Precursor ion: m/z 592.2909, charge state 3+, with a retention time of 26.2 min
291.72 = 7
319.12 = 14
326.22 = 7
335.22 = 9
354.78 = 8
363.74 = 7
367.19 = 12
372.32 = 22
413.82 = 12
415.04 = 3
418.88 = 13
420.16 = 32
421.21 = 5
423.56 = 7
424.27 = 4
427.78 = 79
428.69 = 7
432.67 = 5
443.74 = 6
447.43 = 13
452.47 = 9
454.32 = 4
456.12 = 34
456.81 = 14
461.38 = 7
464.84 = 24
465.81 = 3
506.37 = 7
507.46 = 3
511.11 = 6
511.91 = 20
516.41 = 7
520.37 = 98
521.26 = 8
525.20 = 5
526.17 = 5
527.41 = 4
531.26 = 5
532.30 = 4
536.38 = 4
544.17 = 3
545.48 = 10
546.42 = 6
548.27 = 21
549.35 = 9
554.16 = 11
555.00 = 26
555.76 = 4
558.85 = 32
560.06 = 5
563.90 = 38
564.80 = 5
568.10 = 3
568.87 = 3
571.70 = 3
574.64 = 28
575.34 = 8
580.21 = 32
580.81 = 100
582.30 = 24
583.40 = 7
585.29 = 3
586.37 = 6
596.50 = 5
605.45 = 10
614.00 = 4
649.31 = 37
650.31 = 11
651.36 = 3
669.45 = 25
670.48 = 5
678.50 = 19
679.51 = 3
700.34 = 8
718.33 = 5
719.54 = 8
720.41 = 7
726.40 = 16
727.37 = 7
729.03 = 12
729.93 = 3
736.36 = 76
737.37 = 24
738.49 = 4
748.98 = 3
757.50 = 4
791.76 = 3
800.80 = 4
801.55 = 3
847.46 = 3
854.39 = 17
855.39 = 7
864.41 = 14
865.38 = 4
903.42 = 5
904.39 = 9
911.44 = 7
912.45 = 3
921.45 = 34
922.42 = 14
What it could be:
- [TMT6plex]-HSQSGQGQSTQTGSR - 0.99
Calculated monoisotopic mass: 1773.8557 Da
Mass error: -2.7 ppm
Explained intensity: 58%
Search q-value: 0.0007
Protein: Filaggrin-2 (FLG2, Q5D862)
Position in protein: 1249-1263
Annotated peaks:
b8(2+)	520.37
b6(2+)	427.78
y7	736.36
b9(2+)	563.90
y6	649.31
b7(2+)	456.12
y9	921.45
y4	420.16
b9-H2O(2+)	555.00
b4 or b11-H2O(2+)	669.45
y7 iso1	737.37
b3	582.30
y5	548.27
b11(2+)	678.50
b6	854.39
b5	726.40
y9 iso1	922.42
y8	864.41
y3	319.12
b7-H2O(2+)	447.43
b1	367.19
b12(2+)	729.03
y6 iso1	650.31
b10-H2O(2+)	605.45
y9-NH3	904.39
b4(2+)	335.22
y5 iso1	549.35
b7	911.44
b5 iso1	727.37
b3 iso1	583.40
b6 iso1	855.39
y4 iso1	421.21
y10(2+)	525.20
y8(2+)	432.67
y8 iso1	865.38
b2	454.32
b7 iso1	912.45

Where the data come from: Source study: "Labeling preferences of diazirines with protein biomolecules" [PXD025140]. The sample is from Homo sapiens. Recorded for this sample: strain: SK-N-SH; material: cells; extract: streptavidin enrichment of probe-labelled proteins, tryptic peptides; fraction: fraction 1. Proteins were subjected to digestion with trypsin. Instrument: Orbitrap Fusion, CID. Expect fragment mass errors of up to 0.5 m/z.